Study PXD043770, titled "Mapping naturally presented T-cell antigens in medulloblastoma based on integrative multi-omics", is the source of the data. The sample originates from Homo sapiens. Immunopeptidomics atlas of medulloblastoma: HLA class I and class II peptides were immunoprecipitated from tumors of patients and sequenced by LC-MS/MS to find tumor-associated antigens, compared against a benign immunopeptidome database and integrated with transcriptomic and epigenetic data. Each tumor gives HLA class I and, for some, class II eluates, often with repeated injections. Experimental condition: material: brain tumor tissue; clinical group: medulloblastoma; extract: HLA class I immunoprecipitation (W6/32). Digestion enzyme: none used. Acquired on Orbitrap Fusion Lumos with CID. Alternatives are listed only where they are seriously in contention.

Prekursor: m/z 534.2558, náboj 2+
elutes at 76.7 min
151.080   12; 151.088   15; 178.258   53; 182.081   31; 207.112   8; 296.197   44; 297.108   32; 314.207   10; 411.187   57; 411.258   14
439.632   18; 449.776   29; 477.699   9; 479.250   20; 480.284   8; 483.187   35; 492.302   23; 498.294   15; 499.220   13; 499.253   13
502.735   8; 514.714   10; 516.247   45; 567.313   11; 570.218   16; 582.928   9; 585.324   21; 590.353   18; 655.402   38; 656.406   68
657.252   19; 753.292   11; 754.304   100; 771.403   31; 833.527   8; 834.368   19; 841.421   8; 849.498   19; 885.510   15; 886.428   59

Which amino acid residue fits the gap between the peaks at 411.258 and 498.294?
The residue mass of serine (S) is 87.032, which matches the gap of 87.036.

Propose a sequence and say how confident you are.
VTLPSDWSY (secure, 98%)

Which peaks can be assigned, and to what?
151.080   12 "unknown"; 151.088   15 "unknown"; 178.258   53 "unknown"; 182.081   31 "y1"; 207.112   8 "unknown"; 296.197   44 "b3-H2O"; 297.108   32 "unknown"; 314.207   10 "b3"; 411.187   57 "unknown"; 411.258   14 "b4"
439.632   18 "unknown"; 449.776   29 "unknown"; 477.699   9 "unknown"; 479.250   20 "unknown"; 480.284   8 "b5-H2O"; 483.187   35 "unknown"; 492.302   23 "unknown"; 498.294   15 "b5"; 499.220   13 "unknown"; 499.253   13 "unknown"
502.735   8 "unknown"; 514.714   10 "unknown"; 516.247   45 "unknown"; 567.313   11 "unknown"; 570.218   16 "y4"; 582.928   9 "unknown"; 585.324   21 "unknown"; 590.353   18 "unknown"; 655.402   38 "unknown"; 656.406   68 "unknown"
657.252   19 "y5"; 753.292   11 "unknown"; 754.304   100 "y6"; 771.403   31 "unknown"; 833.527   8 "unknown"; 834.368   19 "unknown"; 841.421   8 "unknown"; 849.498   19 "unknown"; 885.510   15 "unknown"; 886.428   59 "b8"

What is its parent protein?
Circadian-associated transcriptional repressor (CIART, Q8N365), residues 340 to 348.

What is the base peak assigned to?
The ion y6 accounts for m/z 754.304: the last 6 residues (PSDWSY), charge 1+.

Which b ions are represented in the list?
b3, b4, b5 and b8.